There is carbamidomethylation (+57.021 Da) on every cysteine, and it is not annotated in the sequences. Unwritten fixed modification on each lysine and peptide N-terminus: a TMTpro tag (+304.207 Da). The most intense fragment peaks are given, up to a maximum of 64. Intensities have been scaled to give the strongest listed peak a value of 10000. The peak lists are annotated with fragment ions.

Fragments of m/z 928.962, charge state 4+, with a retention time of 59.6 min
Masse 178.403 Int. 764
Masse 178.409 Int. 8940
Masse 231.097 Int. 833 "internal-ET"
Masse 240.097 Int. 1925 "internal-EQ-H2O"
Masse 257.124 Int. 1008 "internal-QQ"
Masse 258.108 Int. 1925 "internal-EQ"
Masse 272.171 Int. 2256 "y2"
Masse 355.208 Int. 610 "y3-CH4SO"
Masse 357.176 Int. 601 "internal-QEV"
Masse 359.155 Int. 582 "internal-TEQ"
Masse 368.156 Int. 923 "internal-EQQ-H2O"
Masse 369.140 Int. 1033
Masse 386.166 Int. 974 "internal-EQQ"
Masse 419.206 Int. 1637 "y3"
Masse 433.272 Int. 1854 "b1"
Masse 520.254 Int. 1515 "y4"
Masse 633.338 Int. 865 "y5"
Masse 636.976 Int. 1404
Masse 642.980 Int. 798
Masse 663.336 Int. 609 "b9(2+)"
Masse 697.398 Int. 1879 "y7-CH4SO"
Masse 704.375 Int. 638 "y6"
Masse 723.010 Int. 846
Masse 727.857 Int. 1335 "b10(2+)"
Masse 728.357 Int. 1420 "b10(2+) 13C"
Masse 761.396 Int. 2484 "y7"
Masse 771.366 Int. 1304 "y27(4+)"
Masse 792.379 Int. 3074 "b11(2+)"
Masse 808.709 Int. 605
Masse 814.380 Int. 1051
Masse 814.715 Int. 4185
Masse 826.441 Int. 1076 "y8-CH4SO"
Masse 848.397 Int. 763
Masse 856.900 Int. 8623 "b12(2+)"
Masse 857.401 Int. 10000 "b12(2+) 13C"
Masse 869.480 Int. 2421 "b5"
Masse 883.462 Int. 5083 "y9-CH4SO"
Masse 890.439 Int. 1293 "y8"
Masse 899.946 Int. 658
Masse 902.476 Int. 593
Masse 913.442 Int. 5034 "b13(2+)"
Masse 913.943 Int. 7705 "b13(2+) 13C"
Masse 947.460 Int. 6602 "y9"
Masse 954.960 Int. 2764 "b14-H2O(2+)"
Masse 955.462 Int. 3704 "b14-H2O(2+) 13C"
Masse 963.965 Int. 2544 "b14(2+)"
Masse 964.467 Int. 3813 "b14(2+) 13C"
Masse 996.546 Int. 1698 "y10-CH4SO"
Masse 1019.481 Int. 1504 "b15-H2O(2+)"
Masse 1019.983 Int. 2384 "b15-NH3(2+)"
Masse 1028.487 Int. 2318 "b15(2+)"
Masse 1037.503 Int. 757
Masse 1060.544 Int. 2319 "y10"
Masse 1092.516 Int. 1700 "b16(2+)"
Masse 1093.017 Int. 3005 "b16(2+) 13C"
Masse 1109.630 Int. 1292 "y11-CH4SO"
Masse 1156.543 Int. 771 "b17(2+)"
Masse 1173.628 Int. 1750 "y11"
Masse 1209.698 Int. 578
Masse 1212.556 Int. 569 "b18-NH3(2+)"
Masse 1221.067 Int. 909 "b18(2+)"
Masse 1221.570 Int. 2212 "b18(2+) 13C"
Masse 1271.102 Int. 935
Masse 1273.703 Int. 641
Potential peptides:
#1 QPTTHPEETEEELTEQQEVLLGEGALTM(ox)PR, confident
Modifications: oxidation on M28
Elemental formula: C151[13C]7H255N39[15N]2O59S
Calculated mass: 3711.8110 Da
Bonds covered: 23 of 29
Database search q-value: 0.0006
Source protein: Histone deacetylase 5 (HDAC5, Q9UQL6)
Residues: 544-573
Order not fixed by the main ion series: P2-T3, T4-H5, P6-T9, P29-R30

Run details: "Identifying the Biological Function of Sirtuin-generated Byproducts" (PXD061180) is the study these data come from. In terms of species, the sample is from Homo sapiens. Conditions of this sample: strain: HCT116; material: cell lysate; extract: soluble fraction after 48-58 °C heat gradient; multiplexed treatments: water control, O-acetyl-ADP-ribose, ADP-ribose, nicotinamide, NAD, AMP (1 mM each). The digestion used trypsin. For these measurements the instrument was Orbitrap Fusion Lumos and fragmentation was done by HCD.